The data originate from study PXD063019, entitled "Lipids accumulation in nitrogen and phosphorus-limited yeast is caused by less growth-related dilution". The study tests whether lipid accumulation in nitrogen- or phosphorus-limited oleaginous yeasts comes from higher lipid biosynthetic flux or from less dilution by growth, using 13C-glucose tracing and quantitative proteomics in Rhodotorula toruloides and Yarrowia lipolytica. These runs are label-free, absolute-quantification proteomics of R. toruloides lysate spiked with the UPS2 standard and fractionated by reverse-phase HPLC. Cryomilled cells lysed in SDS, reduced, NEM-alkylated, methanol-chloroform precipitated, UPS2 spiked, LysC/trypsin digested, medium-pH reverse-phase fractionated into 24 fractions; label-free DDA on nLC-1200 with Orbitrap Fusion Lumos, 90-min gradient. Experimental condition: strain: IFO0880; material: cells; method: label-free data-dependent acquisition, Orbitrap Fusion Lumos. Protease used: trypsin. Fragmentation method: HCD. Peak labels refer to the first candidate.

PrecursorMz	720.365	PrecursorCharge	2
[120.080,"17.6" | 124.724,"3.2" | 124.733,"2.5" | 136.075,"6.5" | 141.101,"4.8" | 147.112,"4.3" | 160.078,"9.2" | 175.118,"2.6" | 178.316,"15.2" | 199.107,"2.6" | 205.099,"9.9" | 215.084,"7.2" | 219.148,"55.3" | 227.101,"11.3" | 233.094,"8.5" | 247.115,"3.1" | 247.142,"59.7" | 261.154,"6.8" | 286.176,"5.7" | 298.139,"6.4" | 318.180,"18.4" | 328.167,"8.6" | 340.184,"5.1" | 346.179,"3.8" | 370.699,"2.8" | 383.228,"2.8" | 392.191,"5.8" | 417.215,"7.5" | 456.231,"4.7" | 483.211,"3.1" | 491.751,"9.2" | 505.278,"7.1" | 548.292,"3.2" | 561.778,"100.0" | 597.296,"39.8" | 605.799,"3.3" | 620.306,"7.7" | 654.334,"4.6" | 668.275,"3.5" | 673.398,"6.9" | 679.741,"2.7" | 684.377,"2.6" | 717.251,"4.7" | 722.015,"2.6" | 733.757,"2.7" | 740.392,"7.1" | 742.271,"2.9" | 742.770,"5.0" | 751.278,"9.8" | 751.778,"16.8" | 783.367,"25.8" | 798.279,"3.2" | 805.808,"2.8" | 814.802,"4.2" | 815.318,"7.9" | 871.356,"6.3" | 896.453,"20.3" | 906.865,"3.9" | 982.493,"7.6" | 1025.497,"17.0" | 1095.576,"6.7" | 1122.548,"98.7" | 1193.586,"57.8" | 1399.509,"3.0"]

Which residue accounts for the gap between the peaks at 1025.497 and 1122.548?
The spacing comes out at 97.051. That corresponds to proline (P), residue mass 97.053.

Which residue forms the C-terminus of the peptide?
Lysine, symbol K.

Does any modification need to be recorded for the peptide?
No, none to report.

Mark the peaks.
- y9(2+), 561.778
- y9, 1122.548
- b2, 247.142
- y10, 1193.586
- a2, 219.148
- y10(2+), 597.296
- y6, 783.367
- y7, 896.453
- b3, 318.180
- imm(F), 120.080
- y8, 1025.497
- PE internal, 227.101
- y5, 620.306
- y4, 505.278
- y2, 261.154
- imm(Y), 136.075
- APE internal, 298.139
- y3, 392.191
- PEI internal, 340.184
- y1, 147.112
- PE-28 internal, 199.107

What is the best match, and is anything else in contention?
FVAPEIYDLMNK
Probability: 99%
Alternatives: -

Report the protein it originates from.
Armadillo-type fold domain containing protein (Rt10032_c01g0297, A0A511K7G4, Rhodotorula toruloides), residues 2321 to 2332 (shared; other genes: 2).

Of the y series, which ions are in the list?
y1, y2, y3, y4, y5, y6, y7, y8, y9 and y10.

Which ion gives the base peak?
The annotation at m/z 561.778 is y9(2+), which stands for the last 9 residues (PEIYDLMNK), charge 2+.